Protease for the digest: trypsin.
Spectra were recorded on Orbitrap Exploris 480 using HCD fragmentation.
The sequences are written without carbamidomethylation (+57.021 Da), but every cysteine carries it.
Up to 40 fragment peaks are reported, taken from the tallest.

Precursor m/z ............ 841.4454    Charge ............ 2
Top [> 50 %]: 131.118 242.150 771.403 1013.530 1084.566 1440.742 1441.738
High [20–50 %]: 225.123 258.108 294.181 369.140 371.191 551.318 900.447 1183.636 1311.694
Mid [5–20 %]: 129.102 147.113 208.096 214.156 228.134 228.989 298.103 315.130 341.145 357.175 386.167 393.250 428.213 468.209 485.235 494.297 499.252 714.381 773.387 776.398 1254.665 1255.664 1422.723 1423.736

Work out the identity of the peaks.
147.113 is y1 +K, 294.181 is y2 +F, 393.250 is y3 +V, 494.297 is y4 +T, 551.318 is y5 +G, 714.381 is y6 +Y, 771.403 is y7 +G, 900.447 is y8 +E, 1013.530 is y9 +L, 1084.566 is y10 +A, 1183.636 is y11 +V, 1254.665 is y12 +A, 1311.694 is y13 +G, 1440.742 is y14 +E, 242.150 is b2 +IQ, 371.191 is b3 +E, 428.213 is b4 +G, 499.252 is b5 +A, 129.102 is y1-H2O, 1422.723 is y14-H2O, 225.123 is b2-NH3, 214.156 is a2, 228.134 is internal GAV, 258.108 is internal QE, 315.130 is internal QEG, 357.175 is internal EGAV, 386.167 is internal QEGA, 1255.664 is y12 M+1, 1423.736 is y14-H2O M+1, 1441.738 is y14 M+1

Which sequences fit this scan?
IQEGAVALEGYGTVFK (99%)

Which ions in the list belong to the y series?
y1, y2, y3, y4, y5, y6, y7, y8, y9, y10, y11, y12, y13 and y14.